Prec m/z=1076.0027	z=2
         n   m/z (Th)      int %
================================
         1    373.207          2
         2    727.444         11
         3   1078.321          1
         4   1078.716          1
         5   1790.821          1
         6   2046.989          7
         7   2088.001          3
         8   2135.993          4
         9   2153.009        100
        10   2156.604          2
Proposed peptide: FHM[Oxidation]VDGNVTGEFTDLVPEK - 60%
Measured neutral mass: 2149.991 Da
Labelled peaks: 373.207: y3

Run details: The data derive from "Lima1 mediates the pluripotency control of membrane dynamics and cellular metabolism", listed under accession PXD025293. The analysed material came from Mus musculus. Conditions of this sample: treatment: proximity-dependent biotinylation of Lima1 interactors; extract: anti-biotin antibody enrichment of biotinylated peptides. Protease for the digest: trypsin. Instrument for these spectra: timsTOF Pro. Charge deconvolution was applied to those fragments whose charge was readable.